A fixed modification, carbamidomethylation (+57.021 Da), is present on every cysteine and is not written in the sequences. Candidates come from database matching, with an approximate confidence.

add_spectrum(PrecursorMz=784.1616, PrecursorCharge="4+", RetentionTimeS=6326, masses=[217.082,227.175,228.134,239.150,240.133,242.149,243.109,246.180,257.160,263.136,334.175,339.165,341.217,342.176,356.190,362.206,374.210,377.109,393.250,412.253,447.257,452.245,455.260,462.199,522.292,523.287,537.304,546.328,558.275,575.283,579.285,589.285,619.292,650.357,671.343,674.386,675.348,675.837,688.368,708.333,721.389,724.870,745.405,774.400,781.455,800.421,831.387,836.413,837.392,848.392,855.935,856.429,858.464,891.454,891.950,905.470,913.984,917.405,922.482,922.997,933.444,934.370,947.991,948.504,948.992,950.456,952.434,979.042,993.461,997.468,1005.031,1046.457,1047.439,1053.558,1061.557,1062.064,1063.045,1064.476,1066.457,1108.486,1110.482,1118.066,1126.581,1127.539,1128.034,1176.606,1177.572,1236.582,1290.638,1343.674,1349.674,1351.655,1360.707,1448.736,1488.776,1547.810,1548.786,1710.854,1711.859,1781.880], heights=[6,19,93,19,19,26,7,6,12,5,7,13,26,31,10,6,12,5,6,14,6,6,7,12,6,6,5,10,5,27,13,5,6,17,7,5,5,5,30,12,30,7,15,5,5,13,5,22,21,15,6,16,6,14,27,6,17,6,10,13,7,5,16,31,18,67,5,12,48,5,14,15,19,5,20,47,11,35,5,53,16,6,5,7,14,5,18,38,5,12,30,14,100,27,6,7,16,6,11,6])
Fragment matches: {"b2": 227.18, "y2": 246.18, "internal LQV": 341.22, "internal QVQ": 356.19, "b3": 374.21, "internal CSE": 377.11, "y3": 393.25, "internal IM(+15.99)SN": 462.20, "y4": 522.29, "b5": 575.28, "y5": 650.36, "b6-17": 671.34, "b6": 688.37, "y6": 721.39, "y14-17^2": 800.42, "b7-17": 831.39, "y7": 836.41, "b7": 848.39, "y15^2": 858.46, "y16-17^2": 913.98, "b8-18": 917.41, "y16^2": 922.48, "y8-17": 933.44, "y8": 950.46, "y17^2": 979.04, "b9-18": 1046.46, "b9-17": 1047.44, "b9": 1064.48, "y10": 1176.61, "b10": 1177.57, "b11": 1290.64, "y12-17": 1343.67, "y12": 1360.71}
Best candidate: IIM(+15.99)SNLCSEILQVQKPSLINDAQEFVK
Estimated probability: 99%
Modified residues: oxidation on M3 | Precursor error: -0.8 ppm | Share of listed intensity explained: 38% | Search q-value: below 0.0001 | Protein match: Ribonucleoside-diphosphate reductase (nrdE, A0AAX1K5T3) | Protein positions: 376-402 | Organism: Streptococcus mutans | Precursor neutral mass: 3132.617 Da | Residues the ladder does not order: S4-N5, S8-E9, V13-K15, P16-S17, V26-K27
Probable second peptide in the scan: VQNLLAYVVLKDGVEEQFER [z=3] - b2 228.13, b3 342.18, b4 455.26, y4 579.29, y5 708.33, y8 993.46, y9 1108.49, y10 1236.58, y11 1349.67, y12 1448.74, y13 1547.81

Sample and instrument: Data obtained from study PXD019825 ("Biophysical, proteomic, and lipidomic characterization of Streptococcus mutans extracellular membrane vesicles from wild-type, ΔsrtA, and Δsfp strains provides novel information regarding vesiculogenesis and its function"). The biological material was derived from Streptococcus mutans serotype C. Sample conditions: material: cytoplasmic membrane; medium: Terleckyj defined medium; genotype: srtA deletion. For digestion, trypsin was used. Data acquired on Q Exactive HF.